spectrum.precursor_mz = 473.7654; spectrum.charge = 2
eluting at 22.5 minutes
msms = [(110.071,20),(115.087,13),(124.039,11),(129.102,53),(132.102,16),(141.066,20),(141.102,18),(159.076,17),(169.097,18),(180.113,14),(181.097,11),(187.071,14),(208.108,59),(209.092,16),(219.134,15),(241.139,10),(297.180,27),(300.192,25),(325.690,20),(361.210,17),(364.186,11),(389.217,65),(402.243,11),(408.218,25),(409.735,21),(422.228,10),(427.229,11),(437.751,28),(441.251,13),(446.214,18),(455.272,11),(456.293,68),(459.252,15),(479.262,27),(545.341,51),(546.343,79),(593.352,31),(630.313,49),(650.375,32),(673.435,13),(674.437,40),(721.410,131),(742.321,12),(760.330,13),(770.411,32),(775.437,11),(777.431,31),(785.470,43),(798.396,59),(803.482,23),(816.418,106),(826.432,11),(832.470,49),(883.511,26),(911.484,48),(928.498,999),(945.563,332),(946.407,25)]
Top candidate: QPAGHRPAL
Match probability: 0.99
Chemical formula: C41H67N15O11; Error: +1.9 ppm; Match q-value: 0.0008; Protein's organism: Homo sapiens; Measured neutral mass: 945.516 Da; Order not fixed by the main ion series: P7-A8
Peak identities: 110.071 (imm H); 132.102 (y1); 208.108 (b2-H2O); 209.092 (b2-NH3); 297.180 (y5++); 300.192 (y3); 325.690 (y6++); 361.210 (y7++); 364.186 (b7-NH3++); 408.218 (b8++); 409.735 (y8++); 422.228 (internal AGHR); 456.293 (y4); 593.352 (y5); 630.313 (b6-NH3); 650.375 (y6); 721.410 (y7); 798.396 (b8-NH3)

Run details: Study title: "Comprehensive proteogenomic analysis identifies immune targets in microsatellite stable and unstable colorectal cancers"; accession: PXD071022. This sample is of Homo sapiens origin. Conditions of this sample: material: primary tumor tissue (colon); clinical group: colorectal adenocarcinoma; extract: HLA class I peptides (W6/32 immunoprecipitation). Protease digestion: not performed. Mass spectrometer used: Orbitrap Ascend.